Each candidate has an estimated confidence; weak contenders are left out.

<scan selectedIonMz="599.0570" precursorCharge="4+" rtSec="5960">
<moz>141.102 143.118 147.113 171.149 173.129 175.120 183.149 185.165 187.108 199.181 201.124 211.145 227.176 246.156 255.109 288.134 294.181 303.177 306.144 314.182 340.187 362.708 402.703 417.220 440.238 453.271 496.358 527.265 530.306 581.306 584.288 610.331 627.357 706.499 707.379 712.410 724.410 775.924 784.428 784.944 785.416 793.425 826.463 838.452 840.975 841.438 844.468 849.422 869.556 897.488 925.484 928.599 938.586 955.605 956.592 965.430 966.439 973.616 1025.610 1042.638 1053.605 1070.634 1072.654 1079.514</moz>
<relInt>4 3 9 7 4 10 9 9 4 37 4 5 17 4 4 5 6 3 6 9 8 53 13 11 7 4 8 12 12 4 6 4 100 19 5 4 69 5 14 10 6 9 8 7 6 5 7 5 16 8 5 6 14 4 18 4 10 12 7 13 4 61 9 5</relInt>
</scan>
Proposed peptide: NGTISVVLGGDH[+57.0215]SMAIGSISGHAR
Probability: 0.30
Annotated peaks:
175.120,y1
246.156,y2
255.109,b3-H2O
440.238,y4
527.265,y5
897.488,y9

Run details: The sample is from Rattus norvegicus. Sample details: strain: Sprague-Dawley; material: liver; treatment: disulfiram; dose: 100 mg/kg body weight; medium: standard diet; time: 12 weeks. The digest was prepared with trypsin. Instrument: Q Exactive, HCD.